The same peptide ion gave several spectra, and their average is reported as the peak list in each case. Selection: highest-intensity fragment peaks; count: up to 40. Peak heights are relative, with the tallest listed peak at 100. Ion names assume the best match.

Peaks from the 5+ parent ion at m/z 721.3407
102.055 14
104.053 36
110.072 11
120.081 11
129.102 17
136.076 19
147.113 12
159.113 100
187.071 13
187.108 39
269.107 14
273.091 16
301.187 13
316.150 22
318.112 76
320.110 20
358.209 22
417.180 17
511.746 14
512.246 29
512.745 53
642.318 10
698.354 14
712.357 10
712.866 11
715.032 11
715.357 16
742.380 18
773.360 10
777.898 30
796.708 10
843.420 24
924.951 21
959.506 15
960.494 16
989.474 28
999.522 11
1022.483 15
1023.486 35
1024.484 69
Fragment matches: 147.113 is y1 | 642.318 is y6 | 773.360 is y7 | 269.107 is b2 | 796.708 is b20^3 | 129.102 is y1-H2O | 102.055 is imm E | 104.053 is imm M | 110.072 is imm H | 120.081 is imm F
Proposed peptides:
#1 MHQFDKVEM(ox)VQIVRPEDSMAALEEMTGHAEK (confidence 25%)
#2 MHQFDKVEMVQIVRPEDSM(ox)AALEEMTGHAEK (confidence 25%)
#3 another sequence or form (confidence 50%)
Too few site-determining ions to place the modification firmly.

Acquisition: The biological source of the sample is Escherichia coli. The peptide ions were fragmented by HCD.